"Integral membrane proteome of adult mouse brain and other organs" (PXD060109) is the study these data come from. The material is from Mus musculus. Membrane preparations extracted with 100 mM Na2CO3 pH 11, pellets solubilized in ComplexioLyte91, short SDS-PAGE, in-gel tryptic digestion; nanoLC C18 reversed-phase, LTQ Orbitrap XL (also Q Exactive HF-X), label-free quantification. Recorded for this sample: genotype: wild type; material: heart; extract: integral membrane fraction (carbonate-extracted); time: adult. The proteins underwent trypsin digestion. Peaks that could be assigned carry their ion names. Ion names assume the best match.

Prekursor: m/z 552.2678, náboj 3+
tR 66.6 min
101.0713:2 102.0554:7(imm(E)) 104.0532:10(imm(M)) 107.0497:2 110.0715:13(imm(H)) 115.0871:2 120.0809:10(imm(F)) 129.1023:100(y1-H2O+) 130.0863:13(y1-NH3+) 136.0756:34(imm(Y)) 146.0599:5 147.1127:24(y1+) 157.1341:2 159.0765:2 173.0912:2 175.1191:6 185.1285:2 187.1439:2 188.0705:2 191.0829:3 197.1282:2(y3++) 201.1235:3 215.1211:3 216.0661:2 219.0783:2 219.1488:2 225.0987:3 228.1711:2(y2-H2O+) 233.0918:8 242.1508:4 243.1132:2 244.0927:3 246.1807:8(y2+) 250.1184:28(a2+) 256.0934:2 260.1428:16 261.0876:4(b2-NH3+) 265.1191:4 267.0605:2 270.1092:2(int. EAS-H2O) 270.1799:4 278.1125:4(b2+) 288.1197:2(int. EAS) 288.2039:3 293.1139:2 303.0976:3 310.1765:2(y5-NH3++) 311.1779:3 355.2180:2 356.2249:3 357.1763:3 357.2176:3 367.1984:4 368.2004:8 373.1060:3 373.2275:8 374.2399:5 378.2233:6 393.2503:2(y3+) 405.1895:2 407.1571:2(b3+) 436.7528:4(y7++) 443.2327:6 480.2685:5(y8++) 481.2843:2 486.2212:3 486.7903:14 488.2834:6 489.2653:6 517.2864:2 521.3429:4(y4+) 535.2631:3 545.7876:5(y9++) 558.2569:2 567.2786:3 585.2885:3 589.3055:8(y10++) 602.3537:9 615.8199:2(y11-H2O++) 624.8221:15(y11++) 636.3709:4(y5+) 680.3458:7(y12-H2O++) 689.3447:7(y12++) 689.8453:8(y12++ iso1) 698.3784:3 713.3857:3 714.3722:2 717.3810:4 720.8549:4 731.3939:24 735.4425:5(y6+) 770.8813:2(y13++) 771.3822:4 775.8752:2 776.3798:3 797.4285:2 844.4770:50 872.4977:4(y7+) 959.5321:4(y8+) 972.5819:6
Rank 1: NYEASMSHVDKFVK
Conf.: 0.99
Other possibilities: none in contention
Chemical formula: C73H111N19O23S
Precursor mass error: -0.3 ppm
Intensity explained: 53%
Protein: Inositol polyphosphate-5-phosphatase A (Inpp5a, Q7TNC9)
Protein positions: 60-73
Protein's organism: Mus musculus
Neutral mass: 1653.782 Da
Order taken from the database: none
Further peaks fit a co-eluting peptide: MKIELDQVK [z=2] - 260.1428 b2+ | 373.2275 b3+ | 374.2399 y3+ | 489.2653 y4+ | 602.3537 y5+ | 731.3939 y6+ | 844.4770 y7+